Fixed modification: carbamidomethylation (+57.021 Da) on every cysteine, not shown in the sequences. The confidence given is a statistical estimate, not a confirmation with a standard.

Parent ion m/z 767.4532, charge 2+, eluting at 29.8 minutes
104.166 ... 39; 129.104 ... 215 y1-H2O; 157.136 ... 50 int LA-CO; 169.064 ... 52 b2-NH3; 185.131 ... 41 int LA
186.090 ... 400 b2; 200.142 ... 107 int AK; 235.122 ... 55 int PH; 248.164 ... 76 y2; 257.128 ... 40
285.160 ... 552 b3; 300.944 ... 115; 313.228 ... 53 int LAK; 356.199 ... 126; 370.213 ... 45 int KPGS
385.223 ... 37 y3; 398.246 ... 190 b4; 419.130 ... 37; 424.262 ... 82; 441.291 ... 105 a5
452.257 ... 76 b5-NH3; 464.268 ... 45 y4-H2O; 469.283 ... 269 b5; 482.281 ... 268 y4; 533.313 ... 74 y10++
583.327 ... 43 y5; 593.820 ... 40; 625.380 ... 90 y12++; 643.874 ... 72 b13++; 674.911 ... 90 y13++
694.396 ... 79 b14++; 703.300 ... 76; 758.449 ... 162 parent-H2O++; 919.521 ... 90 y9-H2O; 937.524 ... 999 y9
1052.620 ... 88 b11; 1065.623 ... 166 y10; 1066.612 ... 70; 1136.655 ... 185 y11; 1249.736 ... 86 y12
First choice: GQVLAKPGSITPHTK
Conf.: tentative
Competing matches: GQVIAKPGSITPHTK - doubtful

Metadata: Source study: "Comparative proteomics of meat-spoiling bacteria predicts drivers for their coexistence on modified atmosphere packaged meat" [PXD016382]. Sample conditions: material: bacterial cells; medium: meat simulation medium; time: exponential growth phase. Digestion was done with trypsin. Tandem mass spectra were obtained on Q Exactive HF-X by means of HCD fragmentation.